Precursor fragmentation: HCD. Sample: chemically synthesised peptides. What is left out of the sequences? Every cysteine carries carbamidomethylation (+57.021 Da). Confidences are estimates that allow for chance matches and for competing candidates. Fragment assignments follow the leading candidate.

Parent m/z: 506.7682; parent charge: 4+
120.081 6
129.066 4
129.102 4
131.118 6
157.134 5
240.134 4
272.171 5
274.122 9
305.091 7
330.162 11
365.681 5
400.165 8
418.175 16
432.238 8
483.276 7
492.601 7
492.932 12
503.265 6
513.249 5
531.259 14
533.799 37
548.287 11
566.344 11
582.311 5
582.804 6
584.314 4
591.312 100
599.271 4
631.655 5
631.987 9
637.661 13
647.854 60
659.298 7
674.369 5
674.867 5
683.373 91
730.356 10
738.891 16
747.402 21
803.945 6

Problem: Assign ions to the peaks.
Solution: 272.171 = y2, 483.276 = y7^2+, 533.799 = y8^2+, 591.312 = y9^2+, 647.854 = y10^2+, 432.238 = y10^3+, 683.373 = y11^2+, 747.402 = y12^2+, 803.945 = y13^2+, 584.314 = y15^3+, 637.661 = y16^3+, 274.122 = b2, 418.175 = b4, 531.259 = b5, 730.356 = b7, 582.311 = y9-H2O^2+, 582.804 = y9-NH3^2+, 674.369 = y11-H2O^2+, 738.891 = y12-NH3^2+, 400.165 = b4-H2O, 513.249 = b5-H2O, 503.265 = a5, 305.091 = int CGS, 674.867 = y11-H2O^2+ M+1

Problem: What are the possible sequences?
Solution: {"ICGSLQALDTWRTHIPR": "99%"}

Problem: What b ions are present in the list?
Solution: b2, b4, b5 and b7.

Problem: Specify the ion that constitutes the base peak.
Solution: The signal at m/z 591.312 is annotated y9^2+: the last 9 residues (DTWRTHIPR), charge 2+.

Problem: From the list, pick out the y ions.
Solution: y2, y7, y8, y9, y10, y11, y12, y13, y15 and y16.